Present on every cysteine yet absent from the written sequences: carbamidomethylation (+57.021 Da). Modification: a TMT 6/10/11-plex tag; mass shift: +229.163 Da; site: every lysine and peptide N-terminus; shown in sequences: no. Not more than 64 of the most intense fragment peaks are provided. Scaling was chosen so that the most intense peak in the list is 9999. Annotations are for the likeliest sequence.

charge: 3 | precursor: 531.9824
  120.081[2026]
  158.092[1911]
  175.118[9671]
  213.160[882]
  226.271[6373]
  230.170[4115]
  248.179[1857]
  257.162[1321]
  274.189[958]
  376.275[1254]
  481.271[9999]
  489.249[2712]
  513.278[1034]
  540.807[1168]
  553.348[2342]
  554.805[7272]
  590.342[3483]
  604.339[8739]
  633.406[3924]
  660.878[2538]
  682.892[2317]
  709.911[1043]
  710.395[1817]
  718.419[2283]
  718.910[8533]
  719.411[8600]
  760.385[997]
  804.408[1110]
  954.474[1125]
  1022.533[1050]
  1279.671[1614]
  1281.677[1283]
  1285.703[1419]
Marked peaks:
120.08 → imm F
158.09 → y1-17
175.12 → y1
213.16 → internal VI
230.17 → intact tag
257.16 → y2-17
274.19 → y2
481.27 → b5^2
489.25 → b3
553.35 → y7^2
554.81 → b6^2
604.34 → b7^2
633.41 → y5
660.88 → b8^2
Rank 1: GSDKDFVIVR - 99%
Modifications: only the fixed ones
Theoretical neutral mass: 1592.9292 Da
Explained intensity: 55%
Bonds covered: 6 of 9
Taxon: Homo sapiens
Measured neutral mass: 1592.925 Da
Order taken from the database: G1-D3, K4-D5

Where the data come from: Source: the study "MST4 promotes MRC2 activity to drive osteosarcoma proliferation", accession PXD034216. The sample originates from Homo sapiens. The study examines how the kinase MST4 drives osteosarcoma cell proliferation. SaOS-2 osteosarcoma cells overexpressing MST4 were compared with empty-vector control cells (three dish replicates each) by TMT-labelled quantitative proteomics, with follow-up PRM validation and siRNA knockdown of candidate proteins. The sample: strain: SaOS-2; material: osteosarcoma cells; tmt mix: MST4 overexpression and empty vector control, three replicates each. The digestion used trypsin. The fragmentation method was HCD, and the measurements were made on Orbitrap Fusion.